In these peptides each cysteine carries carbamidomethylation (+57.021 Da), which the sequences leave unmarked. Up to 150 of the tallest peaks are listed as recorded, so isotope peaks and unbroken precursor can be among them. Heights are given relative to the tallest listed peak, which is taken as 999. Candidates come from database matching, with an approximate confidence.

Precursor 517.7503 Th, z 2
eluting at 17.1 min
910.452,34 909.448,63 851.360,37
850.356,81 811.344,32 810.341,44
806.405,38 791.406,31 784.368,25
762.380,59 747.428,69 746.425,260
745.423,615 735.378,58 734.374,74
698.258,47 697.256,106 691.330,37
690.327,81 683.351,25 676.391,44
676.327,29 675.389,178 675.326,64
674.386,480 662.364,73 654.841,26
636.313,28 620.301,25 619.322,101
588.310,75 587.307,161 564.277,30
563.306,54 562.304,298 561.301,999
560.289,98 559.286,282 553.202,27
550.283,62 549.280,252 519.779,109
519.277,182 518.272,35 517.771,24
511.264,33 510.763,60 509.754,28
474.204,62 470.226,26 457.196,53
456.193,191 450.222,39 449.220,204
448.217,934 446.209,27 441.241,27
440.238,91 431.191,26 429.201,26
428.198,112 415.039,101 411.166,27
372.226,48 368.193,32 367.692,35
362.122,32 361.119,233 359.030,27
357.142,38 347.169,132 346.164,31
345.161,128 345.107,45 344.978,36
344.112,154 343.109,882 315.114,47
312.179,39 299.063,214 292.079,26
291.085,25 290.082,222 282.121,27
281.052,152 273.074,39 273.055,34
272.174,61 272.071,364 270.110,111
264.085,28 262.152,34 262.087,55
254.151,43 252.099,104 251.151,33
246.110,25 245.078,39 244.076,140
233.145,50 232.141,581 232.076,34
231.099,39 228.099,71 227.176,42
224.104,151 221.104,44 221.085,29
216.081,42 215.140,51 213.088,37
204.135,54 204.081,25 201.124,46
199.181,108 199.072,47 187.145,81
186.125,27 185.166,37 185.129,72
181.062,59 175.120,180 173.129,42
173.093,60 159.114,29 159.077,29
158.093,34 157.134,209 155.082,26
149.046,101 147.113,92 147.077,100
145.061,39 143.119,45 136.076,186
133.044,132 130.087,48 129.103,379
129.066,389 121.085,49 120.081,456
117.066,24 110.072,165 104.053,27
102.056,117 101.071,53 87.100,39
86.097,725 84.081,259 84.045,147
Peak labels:
y1 +R	175.12
y2 +G	232.14
y3 +D	347.17
y4 +T	448.22
y5 +I	561.30
y6 +L	674.39
y7 +A	745.42
b2 +EC	290.08
b3 +A	361.12
b4 +L	474.20
y1-NH3	158.09
y4-NH3	431.19
b2-H2O	272.07
b3-H2O	343.11
b4-H2O	456.19
a1	102.06
a2	262.09
a4	446.21
internal AL-CO	157.13
internal AL	185.13
internal IT-CO	187.15
internal LI-CO	199.18
internal CA-CO	204.08
internal IT	215.14
internal LI	227.18
internal CA	232.08
internal CAL	345.16
imm(E-H2O)	84.05
imm(L/I)	86.10
imm(C(cam))	133.04
imm(L/I) isotope	87.10
y2 isotope	233.15
b2-H2O isotope	273.07
b2 isotope	291.09
b3-H2O isotope	344.11
internal CAL isotope	346.16
b3 isotope	362.12
y4 isotope	449.22
y4 2nd isotope	450.22
b4-H2O isotope	457.20
y5 isotope	562.30
y5 2nd isotope	563.31
y6 isotope	675.39
y6 2nd isotope	676.39
y7 isotope	746.43
y7 2nd isotope	747.43
Sequence: ECALITDGR
How sure: 99%
Other contenders: none found
PTMs: only the fixed ones
Elemental formula: C41H71N13O16S
Calculated mass: 1033.4862 Da
Mass error: -0.2 ppm
Intensity explained: 55%
Bonds covered: 7 of 8
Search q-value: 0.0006
Neutral mass: 1033.486 Da

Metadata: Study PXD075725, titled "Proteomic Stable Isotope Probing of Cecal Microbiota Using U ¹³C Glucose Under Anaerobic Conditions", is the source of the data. Sample details: organism: mouse cecal microbiota; treatment: 100% U-13C glucose labelling; medium: deoxygenated M9 medium with 0.3 g/L sodium thioglycolate; setting: anaerobic incubation. Digestion: trypsin. Measured on Orbitrap Fusion Lumos (HCD).